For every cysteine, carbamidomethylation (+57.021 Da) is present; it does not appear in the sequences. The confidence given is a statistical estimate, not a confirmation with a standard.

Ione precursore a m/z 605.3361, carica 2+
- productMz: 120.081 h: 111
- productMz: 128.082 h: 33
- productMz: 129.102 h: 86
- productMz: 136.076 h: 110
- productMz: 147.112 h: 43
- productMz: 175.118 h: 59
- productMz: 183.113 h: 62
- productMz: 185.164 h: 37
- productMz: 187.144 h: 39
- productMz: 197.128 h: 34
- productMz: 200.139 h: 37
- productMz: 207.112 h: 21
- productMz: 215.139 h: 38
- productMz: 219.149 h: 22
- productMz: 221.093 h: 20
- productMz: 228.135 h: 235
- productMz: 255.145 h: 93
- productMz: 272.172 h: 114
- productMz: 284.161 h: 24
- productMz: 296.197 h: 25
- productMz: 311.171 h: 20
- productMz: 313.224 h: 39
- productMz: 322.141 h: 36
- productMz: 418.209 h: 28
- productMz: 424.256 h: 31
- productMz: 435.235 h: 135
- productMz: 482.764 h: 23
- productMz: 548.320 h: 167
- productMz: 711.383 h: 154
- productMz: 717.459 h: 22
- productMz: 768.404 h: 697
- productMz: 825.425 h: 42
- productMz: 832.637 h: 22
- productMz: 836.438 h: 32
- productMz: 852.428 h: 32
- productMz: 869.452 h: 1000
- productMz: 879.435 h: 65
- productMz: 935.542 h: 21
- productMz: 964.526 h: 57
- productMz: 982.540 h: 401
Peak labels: y1 = 175.118, y2 = 272.172, y3 = 435.235, y4 = 548.320, y5 = 711.383, y6 = 768.404, y7 = 869.452, y8 = 982.540, b3 = 228.135, y2-NH3 = 255.145, y3-NH3 = 418.209, y7-NH3 = 852.428, y8-H2O = 964.526, y8-H2O²⁺ = 482.764, b5-H2O = 424.256, a3 = 200.139, int(LT-CO) = 187.144, int(LT-H2O) = 197.128, int(LT) = 215.139, int(GY) = 221.093, int(TGY) = 322.141, immonium Y = 136.076
Best match: AGVLTGYIYPR (firm, 99%)
Modified residues: none | Elemental formula: C57H88N14O15 | Precursor mass error: +1.9 ppm | Cleavages seen: 8 of 10 | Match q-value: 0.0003 | Source protein: Torsin-1A (TOR1A, O14656) | Residues: 31-41 | Organism: Homo sapiens | Measured neutral mass: 1208.658 Da | Peptide ends: one end was not made by the enzyme | Order not shown by the fragments: A1-V3

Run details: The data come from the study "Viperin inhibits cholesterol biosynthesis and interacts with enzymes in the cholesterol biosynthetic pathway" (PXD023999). Source organism: Homo sapiens. Sample details: strain: HEK293T; material: cells; genotype: 3x-FLAG-viperin overexpression; treatment: anti-FLAG pull-down; extract: anti-FLAG immunoprecipitation. Protein digestion was performed with trypsin. Recorded with HCD fragmentation (instrument: Orbitrap Fusion).